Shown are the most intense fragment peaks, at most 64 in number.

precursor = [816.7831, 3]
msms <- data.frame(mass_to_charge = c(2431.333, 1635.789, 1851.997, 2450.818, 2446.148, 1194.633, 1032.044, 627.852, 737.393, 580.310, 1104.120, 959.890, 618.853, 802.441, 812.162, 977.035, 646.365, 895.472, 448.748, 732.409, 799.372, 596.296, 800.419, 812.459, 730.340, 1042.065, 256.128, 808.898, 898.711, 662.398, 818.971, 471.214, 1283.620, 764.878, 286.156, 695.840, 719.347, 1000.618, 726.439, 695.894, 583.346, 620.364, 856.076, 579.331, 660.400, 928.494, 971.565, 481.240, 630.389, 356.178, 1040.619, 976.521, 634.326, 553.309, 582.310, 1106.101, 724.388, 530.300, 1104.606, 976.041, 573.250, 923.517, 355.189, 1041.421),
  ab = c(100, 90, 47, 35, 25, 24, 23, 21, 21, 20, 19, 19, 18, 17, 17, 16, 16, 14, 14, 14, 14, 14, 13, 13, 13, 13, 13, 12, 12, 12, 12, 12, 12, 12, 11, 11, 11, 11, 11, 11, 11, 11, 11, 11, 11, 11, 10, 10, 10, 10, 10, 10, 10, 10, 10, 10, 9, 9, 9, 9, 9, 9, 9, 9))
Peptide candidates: {"QLQQVGTVSK(hib)VWIYPIKSC(cam)K": "very low"}
Precursor neutral mass: 2447.327 Da
Peak identities: {"y15+": 1851.997, "y9+": 1194.633, "b11++": 627.852, "b7-H2O+": 737.393, "b5-NH3+": 580.310, "b11-H2O++": 618.853, "y7+": 895.472, "y6+": 732.409, "b5-H2O+": 579.331, "b4-NH3+": 481.240, "y16++": 976.041}

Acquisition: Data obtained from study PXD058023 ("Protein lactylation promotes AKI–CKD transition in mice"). The sample was taken from Mus musculus. Conditions of this sample: material: kidney. enzyme=trypsin. MS instrument: timsTOF Pro. Where isotope peaks gave a fragment's charge, it was converted to its singly charged m/z.